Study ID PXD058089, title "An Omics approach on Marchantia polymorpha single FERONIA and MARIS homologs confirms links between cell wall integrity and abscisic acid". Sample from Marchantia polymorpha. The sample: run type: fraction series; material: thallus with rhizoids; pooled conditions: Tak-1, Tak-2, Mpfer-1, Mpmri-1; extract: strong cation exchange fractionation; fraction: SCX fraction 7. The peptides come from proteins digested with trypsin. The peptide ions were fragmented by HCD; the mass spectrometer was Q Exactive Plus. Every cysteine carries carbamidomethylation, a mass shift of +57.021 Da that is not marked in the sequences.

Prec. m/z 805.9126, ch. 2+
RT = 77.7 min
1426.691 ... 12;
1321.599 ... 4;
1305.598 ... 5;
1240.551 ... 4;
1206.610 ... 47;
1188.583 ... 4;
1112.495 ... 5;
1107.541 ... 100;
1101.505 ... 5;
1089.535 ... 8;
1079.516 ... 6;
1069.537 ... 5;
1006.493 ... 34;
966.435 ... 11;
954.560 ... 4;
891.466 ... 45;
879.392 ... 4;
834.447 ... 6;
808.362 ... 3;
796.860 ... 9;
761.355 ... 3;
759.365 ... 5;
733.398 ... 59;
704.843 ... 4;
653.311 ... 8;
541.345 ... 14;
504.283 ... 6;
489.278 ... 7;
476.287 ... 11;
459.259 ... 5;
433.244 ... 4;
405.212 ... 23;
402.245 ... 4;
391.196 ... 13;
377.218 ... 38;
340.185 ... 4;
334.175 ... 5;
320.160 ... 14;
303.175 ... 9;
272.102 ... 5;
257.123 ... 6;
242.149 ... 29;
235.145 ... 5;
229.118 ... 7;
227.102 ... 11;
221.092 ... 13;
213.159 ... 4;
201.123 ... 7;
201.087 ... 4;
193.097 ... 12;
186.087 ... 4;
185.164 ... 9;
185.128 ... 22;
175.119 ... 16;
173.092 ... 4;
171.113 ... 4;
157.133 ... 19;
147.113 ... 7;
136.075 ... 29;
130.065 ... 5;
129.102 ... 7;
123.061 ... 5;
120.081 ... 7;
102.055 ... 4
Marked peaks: 175.12 -> y1 +R; 303.18 -> y2 +Q; 402.25 -> y3 +V; 489.28 -> y4 +S; 733.40 -> y6 +PF; 834.45 -> y7 +T; 891.47 -> y8 +G; 1006.49 -> y9 +D; 1107.54 -> y10 +T; 1206.61 -> y11 +V; 1426.69 -> y13 +GY; 185.13 -> b2 +AL; 242.15 -> b3 +G; 405.21 -> b4 +Y; 504.28 -> b5 +V; 1089.54 -> y10-H2O; 704.84 -> y13-H2O++; 759.37 -> b8-H2O; 157.13 -> a2; 377.22 -> a4; 476.29 -> a5; 171.11 -> internal LG; 193.10 -> internal GY-CO; 201.12 -> internal VT; 221.09 -> internal GY; 320.16 -> internal GYV; 334.18 -> internal LGY; 433.24 -> internal LGYV; 120.08 -> imm F; 136.08 -> imm Y
Peptide: ALGYVTDGTPFSVQR
Match confidence: 99%
Molecular formula: C72H111N19O23; Precursor error: +0.4 ppm; Matched intensity: 74%; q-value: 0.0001; Measured neutral mass: 1609.811 Da